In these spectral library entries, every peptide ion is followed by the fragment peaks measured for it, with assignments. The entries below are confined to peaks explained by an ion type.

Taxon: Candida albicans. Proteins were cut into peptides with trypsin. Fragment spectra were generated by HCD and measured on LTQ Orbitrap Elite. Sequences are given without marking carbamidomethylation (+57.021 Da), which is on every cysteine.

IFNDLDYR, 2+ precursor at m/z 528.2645
120.082 999 Imm-F
136.076 235 Imm-Y
158.093 86 y1-NH3
175.120 352 y1
201.125 472 int(DL-CO)
229.119 261 int(DL)
230.079 63 int(ND)
233.166 422 a2
234.125 76 int(FN-CO)
261.161 87 b2
262.120 67 int(FN)
321.158 65 y2-NH3
338.184 878 y2
377.149 57 int(FND)
453.212 75 y3
566.298 177 y4
681.323 96 y5
778.338 74 y6-NH3
795.367 482 y6
942.437 286 y7
Certainty: 99%

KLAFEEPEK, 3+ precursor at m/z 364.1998
101.108 92 a1
102.056 831 Imm-E
120.082 999 Imm-F
129.103 852 y1-H2O
130.087 465 y1-NH3
147.114 823 y1
187.109 167 y3(2+)
258.146 293 y2-H2O
276.157 170 y2
295.214 96 b3-H2O
313.225 195 b3
373.210 420 y3
432.300 77 a4
460.294 167 b4
484.242 182 y4-H2O
589.338 77 b5
Certainty: 99%

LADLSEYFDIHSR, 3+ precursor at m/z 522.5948
102.056 109 Imm-E
110.072 233 Imm-H
120.082 862 Imm-F
136.077 993 Imm-Y
157.135 609 a2
173.129 97 int(LS-CO)
175.120 310 y1
183.114 105 int(LS-H2O)
185.130 349 b2
189.088 128 int(SE-CO)
201.125 999 int(LS)
217.083 237 int(SE)
229.119 302 int(DL)
262.153 162 y2
298.141 105 int(DLS-H2O)
300.157 331 b3
316.151 72 int(DLS)
399.213 271 y3
469.234 92 y7(2+)
512.297 315 y4
577.271 77 y9(2+)
627.325 315 y5
774.393 374 y6
937.458 322 y7
1066.504 122 y8
1153.533 216 y9
Certainty: 99%

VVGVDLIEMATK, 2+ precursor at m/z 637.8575
102.056 452 Imm-E
104.054 129 Imm-M
129.103 494 y1-H2O
130.087 180 y1-NH3
147.114 378 y1
171.150 999 a2
199.145 362 b2
256.167 230 b3
450.242 162 y4
579.281 147 y5
692.370 118 y6
920.487 246 y8
1076.573 329 y10
Certainty: 99%